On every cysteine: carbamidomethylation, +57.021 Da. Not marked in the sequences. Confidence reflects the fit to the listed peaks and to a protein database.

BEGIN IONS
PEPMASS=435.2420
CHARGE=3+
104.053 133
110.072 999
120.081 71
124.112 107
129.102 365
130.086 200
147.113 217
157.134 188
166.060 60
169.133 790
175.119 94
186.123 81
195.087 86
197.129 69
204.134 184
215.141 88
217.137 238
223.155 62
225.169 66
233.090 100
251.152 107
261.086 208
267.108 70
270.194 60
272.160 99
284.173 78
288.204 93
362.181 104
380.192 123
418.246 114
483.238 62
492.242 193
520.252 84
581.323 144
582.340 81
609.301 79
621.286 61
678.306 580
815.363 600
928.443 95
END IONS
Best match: ALEHSALAINHK [90%]
PTMs: none
Elemental formula: C57H94N18O17
Calculated mass: 1302.7044 Da
Precursor mass error: -0.2 ppm
Explained intensity: 38%
Bond coverage: 4 of 11
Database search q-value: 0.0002
Precursor neutral mass: 1302.704 Da
Order not shown by the fragments: A1-A6, A8-N10
Interpreted peaks: y1 at 147.113, y2 at 284.173, y5 at 582.340, b6 at 609.301, y1-H2O at 129.102, y1-NH3 at 130.086, y8-H2O^2 at 418.246, b5-H2O at 520.252, a2 at 157.134, SAL internal at 272.160, LEH-H2O internal at 362.181, LEH internal at 380.192, imm. H at 110.072

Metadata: The analysed material came from Rattus norvegicus. Sample details: material: primary hippocampal neurons, immunoprecipitate; time: 10 days in vitro. Proteins were digested with trypsin. Data acquired on Q Exactive HF-X. Fragments with a clear isotope pattern were recalculated as singly charged ions.